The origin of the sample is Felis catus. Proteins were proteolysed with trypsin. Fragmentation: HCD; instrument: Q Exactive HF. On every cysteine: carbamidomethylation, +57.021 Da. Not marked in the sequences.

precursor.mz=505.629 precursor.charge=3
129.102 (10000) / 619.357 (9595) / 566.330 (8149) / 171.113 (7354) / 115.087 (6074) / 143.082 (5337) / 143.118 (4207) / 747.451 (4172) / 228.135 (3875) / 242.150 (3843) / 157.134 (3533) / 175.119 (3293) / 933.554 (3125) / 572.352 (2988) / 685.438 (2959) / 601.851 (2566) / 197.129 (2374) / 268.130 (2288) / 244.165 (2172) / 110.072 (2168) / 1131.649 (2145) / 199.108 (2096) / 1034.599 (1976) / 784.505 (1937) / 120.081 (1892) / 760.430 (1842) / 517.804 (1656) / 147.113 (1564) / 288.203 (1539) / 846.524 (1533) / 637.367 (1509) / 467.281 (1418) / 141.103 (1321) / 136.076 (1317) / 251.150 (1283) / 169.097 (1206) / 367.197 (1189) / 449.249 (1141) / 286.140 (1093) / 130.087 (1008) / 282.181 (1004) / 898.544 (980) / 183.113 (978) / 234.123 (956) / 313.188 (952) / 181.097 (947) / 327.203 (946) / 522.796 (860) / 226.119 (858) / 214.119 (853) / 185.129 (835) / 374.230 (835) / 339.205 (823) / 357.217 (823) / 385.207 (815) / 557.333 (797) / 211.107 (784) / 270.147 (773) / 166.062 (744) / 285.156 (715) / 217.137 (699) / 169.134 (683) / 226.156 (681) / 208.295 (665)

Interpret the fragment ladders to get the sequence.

Precursor: m/z 505.629; charge: 3+; neutral mass: 1513.865 Da.

y series, C-terminal residue first, counted from water plus a proton (19.018):
y1 175.119: +156.101 = R
y? 619.357: +444.238 = an open gap
y? 747.451: +128.094 = K
y? 846.524: +99.073 = V
y? 933.554: +87.030 = S
y? 1034.599: +101.045 = T
y? 1131.649: +97.050 = P
Taking the last y ion from MH+ leaves 383.22 = an open gap

Starting from a proton (1.007), the b series reads from the N-terminus:
b2 143.082: +142.075 = maybe A + A
b3 242.150: +99.068 = V
b4 313.188: +71.038 = A

Given the precursor mass, the b ion at 313.188 and the y ion at 1131.649 break bonds that are 71.04 apart: A

What the steps support is <142.075>VAAPTSVK<444.238>R; they leave the rest open.

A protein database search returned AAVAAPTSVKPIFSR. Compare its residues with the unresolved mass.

- AA: calculated 142.074, observed 142.075
- PIFS: calculated 444.237, observed 444.238
The whole peptide comes to 1513.862 Da, against 1513.865 measured.

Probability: 0.99
What each peak is: 115.09 -> a2, 120.08 -> imm. F, 141.10 -> AP-CO internal, 143.08 -> b2, 143.12 -> AV-CO internal, 169.10 -> AP internal, 171.11 -> AV internal, 175.12 -> y1, 181.10 -> PT-H2O internal, 199.11 -> PT internal, 226.16 -> KP internal, 242.15 -> b3, 268.13 -> PTS-H2O internal, 270.15 -> APT internal, 286.14 -> PTS internal, 313.19 -> b4, 339.21 -> VAAP internal, 374.23 -> y6²⁺, 385.21 -> PTSV internal, 467.28 -> y8²⁺, 517.80 -> y9²⁺, 566.33 -> y10²⁺, 601.85 -> y11²⁺, 619.36 -> y5, 637.37 -> y12²⁺, 747.45 -> y6, 846.52 -> y7, 933.55 -> y8, 1034.60 -> y9, 1131.65 -> y10
Likely interfering peptide: LNVLANVIR/2 at m/z 506.32, with 228.14 -> b2, 288.20 -> y2, 327.20 -> b3, 572.35 -> y5, 685.44 -> y6, 784.51 -> y7, 898.54 -> y8